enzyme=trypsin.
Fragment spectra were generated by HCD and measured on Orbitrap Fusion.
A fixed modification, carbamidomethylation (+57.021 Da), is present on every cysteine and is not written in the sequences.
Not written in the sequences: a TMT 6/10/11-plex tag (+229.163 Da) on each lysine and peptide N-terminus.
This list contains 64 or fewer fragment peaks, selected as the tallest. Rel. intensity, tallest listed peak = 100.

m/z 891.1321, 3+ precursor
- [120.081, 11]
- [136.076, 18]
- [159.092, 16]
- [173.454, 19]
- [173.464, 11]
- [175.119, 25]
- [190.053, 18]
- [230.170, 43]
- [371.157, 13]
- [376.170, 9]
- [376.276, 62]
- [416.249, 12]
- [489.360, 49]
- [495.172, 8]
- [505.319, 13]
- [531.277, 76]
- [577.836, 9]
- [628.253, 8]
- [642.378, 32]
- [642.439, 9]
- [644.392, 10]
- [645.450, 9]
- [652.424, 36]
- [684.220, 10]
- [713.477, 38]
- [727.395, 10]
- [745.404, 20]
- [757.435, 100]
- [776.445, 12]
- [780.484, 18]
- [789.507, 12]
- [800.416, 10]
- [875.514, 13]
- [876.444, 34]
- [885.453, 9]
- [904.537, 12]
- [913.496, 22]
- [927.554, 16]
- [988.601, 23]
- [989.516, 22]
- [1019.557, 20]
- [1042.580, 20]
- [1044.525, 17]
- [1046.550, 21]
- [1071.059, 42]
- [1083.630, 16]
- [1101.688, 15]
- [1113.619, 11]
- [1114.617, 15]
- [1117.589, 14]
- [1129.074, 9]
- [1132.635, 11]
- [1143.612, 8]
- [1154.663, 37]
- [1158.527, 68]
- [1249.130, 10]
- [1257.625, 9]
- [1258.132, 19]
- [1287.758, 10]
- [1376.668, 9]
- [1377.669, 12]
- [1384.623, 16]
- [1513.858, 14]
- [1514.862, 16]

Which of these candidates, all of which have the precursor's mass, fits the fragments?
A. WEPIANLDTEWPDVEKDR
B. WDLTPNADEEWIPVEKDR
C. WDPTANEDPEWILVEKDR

Which one? C, WDPTANEDPEWILVEKDR. Matches (b and y ions) = 5 for A, 8 for B and 16 for C.

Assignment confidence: firm, 99%
Peak annotations: 159.09 = immonium W, 175.12 = y1, 230.17 = cleaved tag, 416.25 = b1, 531.28 = b2, 628.25 = internal-PTANED, 644.39 = y8^2+, 757.44 = y10^2+, 776.45 = y4, 800.42 = b5, 875.51 = y5, 885.45 = precursor-17^3+, 988.60 = y6, 1071.06 = y16^2+, 1101.69 = y7, 1158.53 = b8, 1249.13 = b17^2+, 1287.76 = y8, 1384.62 = b10, 1513.86 = y10, 1514.86 = y10 iso1